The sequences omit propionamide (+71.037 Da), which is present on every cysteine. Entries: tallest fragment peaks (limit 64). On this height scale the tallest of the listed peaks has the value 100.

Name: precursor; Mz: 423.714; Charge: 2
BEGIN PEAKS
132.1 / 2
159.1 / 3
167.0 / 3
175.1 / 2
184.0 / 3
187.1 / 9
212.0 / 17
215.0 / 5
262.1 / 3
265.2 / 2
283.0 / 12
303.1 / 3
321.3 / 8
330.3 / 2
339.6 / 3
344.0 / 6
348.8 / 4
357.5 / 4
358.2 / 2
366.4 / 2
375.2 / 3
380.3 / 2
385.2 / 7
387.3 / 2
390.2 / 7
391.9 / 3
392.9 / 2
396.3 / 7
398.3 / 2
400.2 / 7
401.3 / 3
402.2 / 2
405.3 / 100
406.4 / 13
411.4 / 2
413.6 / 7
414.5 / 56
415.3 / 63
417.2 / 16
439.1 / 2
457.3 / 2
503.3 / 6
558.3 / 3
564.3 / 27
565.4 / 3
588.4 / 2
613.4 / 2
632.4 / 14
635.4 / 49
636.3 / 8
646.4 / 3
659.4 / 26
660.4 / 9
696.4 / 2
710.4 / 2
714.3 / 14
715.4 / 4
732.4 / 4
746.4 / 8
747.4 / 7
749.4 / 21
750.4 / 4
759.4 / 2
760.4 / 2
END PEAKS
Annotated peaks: 175.1 y1; 303.1 y2; 417.2 y3; 564.3 y4; 635.4 y5; 749.4 y6; 212.0 b2; 283.0 b3; 265.2 b3-H2O; 184.0 a2; 414.5 precursor-H2O++; 565.4 y4 isotope; 636.3 y5 isotope; 750.4 y6 isotope
Interpretation: PNAFNQR [very high]
Chemical formula: C36H55N13O11
Calculated mass: 845.4144 Da
Intensity explained: 36%

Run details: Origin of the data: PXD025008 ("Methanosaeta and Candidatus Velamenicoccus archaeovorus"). Sample conditions: run type: fraction series; organism: Methanosaeta and Candidatus Velamenicoccus archaeovorus (enrichment culture); material: cells; medium: methanogenic medium with limonene as carbon source; extract: 10 000 S pellet (10kS cells); fraction: gel slice 02. The sample was digested using trypsin. Data were collected with CID fragmentation on LTQ Orbitrap Velos. The fragment scans are low resolution (about ±0.5 m/z).